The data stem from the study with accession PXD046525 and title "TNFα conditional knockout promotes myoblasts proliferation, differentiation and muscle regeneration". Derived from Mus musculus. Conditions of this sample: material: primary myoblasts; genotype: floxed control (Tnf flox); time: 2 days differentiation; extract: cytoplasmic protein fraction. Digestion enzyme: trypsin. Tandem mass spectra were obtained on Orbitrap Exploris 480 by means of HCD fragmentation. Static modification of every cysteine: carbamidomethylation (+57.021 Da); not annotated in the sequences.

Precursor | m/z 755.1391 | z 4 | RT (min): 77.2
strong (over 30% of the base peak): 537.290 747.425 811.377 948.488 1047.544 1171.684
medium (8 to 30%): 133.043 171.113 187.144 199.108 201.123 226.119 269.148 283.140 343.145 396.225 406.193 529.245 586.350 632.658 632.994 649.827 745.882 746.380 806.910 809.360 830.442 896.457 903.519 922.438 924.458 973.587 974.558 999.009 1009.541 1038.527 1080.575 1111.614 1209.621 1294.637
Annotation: y5 at 537.29; y5++ at 269.15; y7 at 747.43; y9 at 903.52; y10 at 974.56; y11 at 1111.61; y14++ at 806.91; y17++ at 948.49; y17+++ at 632.66; y18++ at 999.01; y19++ at 1047.54; y23+++ at 830.44; b2 at 201.12; b5 at 529.25; b8 at 811.38; b9 at 924.46; y19-H2O++ at 1038.53; b3-H2O at 343.15; int. GL at 171.11; int. PT at 199.11; int. PQ at 226.12; int. PQG at 283.14; int. PQGL at 396.23; C(cam) immonium at 133.04; y17+++ 13C at 632.99
Ranking:
1. VTCPAPQGLPTPSVWWEHAGVPLPAHGR | high, 90%
Chemical formula: C138H205N39O36S
Calculated mass: 3016.5130 Da
Precursor error: +4.7 ppm
Observed mass: 3016.527 Da
Residues the ladder does not order: V1-T2, C3-A5, P6-G8, P12-V14, W15-E17, G20-V21, P22-L23, P24-R28